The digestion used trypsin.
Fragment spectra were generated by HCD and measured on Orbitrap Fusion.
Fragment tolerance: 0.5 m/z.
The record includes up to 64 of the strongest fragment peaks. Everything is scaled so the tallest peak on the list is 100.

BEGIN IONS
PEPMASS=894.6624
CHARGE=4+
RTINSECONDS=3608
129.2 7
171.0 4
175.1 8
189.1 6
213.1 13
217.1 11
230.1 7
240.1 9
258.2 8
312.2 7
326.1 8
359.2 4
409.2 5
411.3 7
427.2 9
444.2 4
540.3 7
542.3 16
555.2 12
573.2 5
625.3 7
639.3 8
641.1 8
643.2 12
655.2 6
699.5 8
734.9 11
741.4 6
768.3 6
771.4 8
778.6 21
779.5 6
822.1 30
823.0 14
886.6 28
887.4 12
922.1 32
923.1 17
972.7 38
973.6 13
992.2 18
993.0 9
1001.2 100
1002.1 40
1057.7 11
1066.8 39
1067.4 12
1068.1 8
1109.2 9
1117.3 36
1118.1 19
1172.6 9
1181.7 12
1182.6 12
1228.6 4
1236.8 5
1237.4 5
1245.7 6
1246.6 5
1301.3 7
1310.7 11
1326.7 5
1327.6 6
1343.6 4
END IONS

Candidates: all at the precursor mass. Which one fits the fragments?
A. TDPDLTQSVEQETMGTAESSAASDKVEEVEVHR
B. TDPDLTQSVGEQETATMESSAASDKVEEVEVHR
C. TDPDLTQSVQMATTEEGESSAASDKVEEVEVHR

Choice A, TDPDLTQSVEQETMGTAESSAASDKVEEVEVHR.

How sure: 0.99
Explained peaks: y19(2+) (1001.2), y20(2+) (1066.8), y18(2+) (972.7), y21(2+) (1117.3), y17(2+) (922.1), y15(2+) (822.1), y16(2+) (886.6), y14(2+) (778.6), y19-H2O(2+) (992.2), b5 (542.3), b6 (643.2), y22(2+) (1181.7), y13(2+) (734.9), b2 (217.1), y20-H2O(2+) (1057.7), y22-H2O(2+) (1172.6), b7 (771.4), y5 (639.3), y1 (175.1), y12(2+) (699.5), y2 (312.2), y4 (540.3), b6-H2O (625.3), y3 (411.3), y24-H2O(2+) (1301.3), y6 (768.3), a2 (189.1), y23(2+) (1245.7), y23-H2O(2+) (1236.8), y11 (1326.7), b12 (1343.6)